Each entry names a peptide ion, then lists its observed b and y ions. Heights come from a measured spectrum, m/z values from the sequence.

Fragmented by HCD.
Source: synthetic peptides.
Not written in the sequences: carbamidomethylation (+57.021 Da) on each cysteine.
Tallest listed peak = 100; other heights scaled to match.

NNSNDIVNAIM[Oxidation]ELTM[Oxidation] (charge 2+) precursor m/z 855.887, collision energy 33
166.053 ... 62 <y1> | 229.093 ... 26 <b2> | 267.101 ... 100 <y2> | 316.125 ... 9 <b3> |
380.185 ... 11 <y3> | 430.168 ... 2 <b4> | 509.228 ... 2 <y4> | 545.195 ... 20 <b5> |
656.263 ... 10 <y5> | 658.279 ... 8 <b6> | 757.348 ... 4 <b7> | 871.390 ... 8 <b8> |
942.428 ... 12 <b9> | 954.427 ... 2 <y8> | 1202.547 ... 2 <b11>

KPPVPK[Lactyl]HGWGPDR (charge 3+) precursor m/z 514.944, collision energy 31
175.119 ... 100 <y1> | 226.155 ... 18 <b2> | 260.168 ... 1 <b5^2> | 290.146 ... 4 <y2> |
344.164 ... 14 <y6^2> | 412.694 ... 10 <y7^2> | 422.276 ... 3 <b4> | 444.220 ... 13 <y4> |
512.752 ... 5 <y8^2> | 561.278 ... 93 <y9^2> | 610.812 ... 9 <y10^2> | 659.339 ... 26 <y11^2> |
687.321 ... 19 <y6> | 707.865 ... 69 <y12^2> | 719.445 ... 2 <b6> | 824.380 ... 17 <y7> |
1121.549 ... 23 <y9> | 1220.617 ... 1 <y10>

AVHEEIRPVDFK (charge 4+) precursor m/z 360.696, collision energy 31
147.113 ... 30 <y1> | 154.589 ... 1 <b3^2> | 171.113 ... 2 <b2> | 219.111 ... 2 <b4^2> |
294.181 ... 100 <y2> | 308.172 ... 3 <b3> | 335.191 ... 7 <y8^3> | 381.219 ... 4 <y6^2> |
409.208 ... 9 <y3> | 418.225 ... 15 <b7^2> | 423.891 ... 53 <y10^3> | 437.214 ... 3 <b4> |
437.761 ... 11 <y7^2> | 456.914 ... 31 <y11^3> | 466.751 ... 8 <b8^2> | 502.282 ... 19 <y8^2> |
508.277 ... 2 <y4> | 516.285 ... 10 <b9^2> | 566.257 ... 5 <b5> | 566.803 ... 16 <y9^2> |
573.799 ... 5 <b10^2> | 605.329 ... 3 <y5> | 635.333 ... 13 <y10^2> | 1003.557 ... 1 <y8>

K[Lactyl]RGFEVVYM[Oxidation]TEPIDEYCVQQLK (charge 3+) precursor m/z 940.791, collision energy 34
147.113 ... 100 <y1> | 260.197 ... 47 <y2> | 388.255 ... 54 <y3> | 469.742 ... 18 <y7^2> |
516.314 ... 75 <y4> | 615.382 ... 70 <y5> | 763.371 ... 26 <b12^2> | 789.425 ... 22 <b6> |
1428.683 ... 60 <b11>

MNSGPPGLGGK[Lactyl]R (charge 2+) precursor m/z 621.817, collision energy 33
175.119 ... 18 <y1> | 246.091 ... 31 <b2> | 333.123 ... 9 <b3> | 378.722 ... 16 <y7^2> |
390.144 ... 3 <b4> | 427.248 ... 100 <y8^2> | 432.257 ... 4 <y3> | 455.759 ... 5 <y9^2> |
489.278 ... 34 <y4> | 602.362 ... 9 <y5> | 659.383 ... 24 <y6> | 756.436 ... 89 <y7> |
853.489 ... 67 <y8> | 910.510 ... 49 <y9> | 997.543 ... 69 <y10> | 1111.585 ... 9 <y11>

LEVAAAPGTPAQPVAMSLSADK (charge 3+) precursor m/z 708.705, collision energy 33
147.113 ... 33 <y1> | 243.134 ... 33 <b2> | 262.140 ... 7 <y2> | 333.177 ... 4 <y3> |
342.202 ... 9 <b3> | 413.239 ... 9 <b4> | 420.209 ... 7 <y4> | 484.277 ... 12 <b5> |
509.766 ... 5 <y10^2> | 533.293 ... 5 <y5> | 555.314 ... 16 <b6> | 620.325 ... 20 <y6> |
657.840 ... 6 <y13^2> | 709.388 ... 22 <b8> | 751.365 ... 19 <y7> | 785.401 ... 6 <y16^2> |
810.436 ... 5 <b9> | 822.403 ... 33 <y8> | 921.471 ... 12 <y9> | 1018.524 ... 100 <y10> |
1146.582 ... 6 <y11> | 1217.620 ... 5 <y12> | 1314.672 ... 15 <y13>

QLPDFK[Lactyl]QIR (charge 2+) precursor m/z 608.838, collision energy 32
175.119 ... 14 <y1> | 242.150 ... 15 <b2> | 288.203 ... 4 <y2> | 308.692 ... 1 <y4^2> |
339.203 ... 1 <b3> | 382.227 ... 4 <y5^2> | 416.262 ... 9 <y3> | 439.740 ... 1 <y6^2> |
488.267 ... 63 <y7^2> | 544.809 ... 2 <y8^2> | 601.298 ... 1 <b5> | 616.378 ... 10 <y4> |
763.446 ... 28 <y5> | 801.414 ... 2 <b6> | 878.473 ... 19 <y6> | 975.526 ... 100 <y7> |
1088.610 ... 1 <y8>

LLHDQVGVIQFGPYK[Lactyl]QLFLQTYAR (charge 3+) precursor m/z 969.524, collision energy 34
175.119 ... 100 <y1> | 227.175 ... 12 <b2> | 304.164 ... 16 <b5^2> | 479.261 ... 11 <b4> |
510.267 ... 15 <y4> | 607.320 ... 15 <b5> | 638.326 ... 26 <y5> | 706.388 ... 20 <b6> |
751.410 ... 32 <y6> | 763.410 ... 19 <b7> | 800.430 ... 12 <y12^2> | 862.478 ... 39 <b8> |
898.478 ... 50 <y7> | 975.562 ... 29 <b9> | 1011.562 ... 31 <y8> | 1072.581 ... 24 <y17^2> |
1139.621 ... 42 <y9> | 1307.711 ... 14 <b12> | 1656.874 ... 11 <y13>